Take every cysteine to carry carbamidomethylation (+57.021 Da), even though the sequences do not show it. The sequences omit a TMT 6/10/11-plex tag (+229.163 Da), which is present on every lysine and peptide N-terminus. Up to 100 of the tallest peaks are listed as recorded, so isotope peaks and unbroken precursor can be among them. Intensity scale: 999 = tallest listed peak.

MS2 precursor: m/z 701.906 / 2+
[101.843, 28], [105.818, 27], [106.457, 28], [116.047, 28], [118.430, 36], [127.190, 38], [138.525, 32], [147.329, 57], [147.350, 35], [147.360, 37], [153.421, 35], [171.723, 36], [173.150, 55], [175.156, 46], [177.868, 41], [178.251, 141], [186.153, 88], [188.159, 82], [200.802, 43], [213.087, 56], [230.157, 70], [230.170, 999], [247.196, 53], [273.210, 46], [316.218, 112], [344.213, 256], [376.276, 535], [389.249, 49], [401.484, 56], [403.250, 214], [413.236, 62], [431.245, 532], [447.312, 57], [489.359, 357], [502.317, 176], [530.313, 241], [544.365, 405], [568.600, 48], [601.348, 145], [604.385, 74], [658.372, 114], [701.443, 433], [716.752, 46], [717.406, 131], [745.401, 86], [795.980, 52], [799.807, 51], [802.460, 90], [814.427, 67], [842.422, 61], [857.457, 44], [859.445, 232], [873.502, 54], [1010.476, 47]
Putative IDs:
1) NSVAGSNPAK (prob. 0.99)
Modified residues: only the fixed ones | Cleavages seen: 9 of 9 | Neutral mass: 1401.797 Da | Residues the ladder does not order: none
Peak labels: 376.276 (y1+ +K); 447.312 (y2+ +A); 544.365 (y3+ +P); 802.460 (y6+ +GSN); 873.502 (y7+ +A); 344.213 (b1+ +N); 431.245 (b2+ +S); 530.313 (b3+ +V); 601.348 (b4+ +A); 658.372 (b5+ +G); 745.401 (b6+ +S); 859.445 (b7+ +N); 413.236 (b2-H2O+); 842.422 (b7-NH3+); 316.218 (a1+); 403.250 (a2+); 502.317 (a3+); 717.406 (a6+); 230.170 (cleaved tag)

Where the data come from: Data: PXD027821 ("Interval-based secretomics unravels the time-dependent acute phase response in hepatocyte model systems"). Sample species: Homo sapiens. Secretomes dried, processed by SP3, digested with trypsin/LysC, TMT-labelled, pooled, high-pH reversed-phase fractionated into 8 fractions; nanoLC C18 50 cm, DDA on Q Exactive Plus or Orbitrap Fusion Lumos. Protease for the digest: trypsin.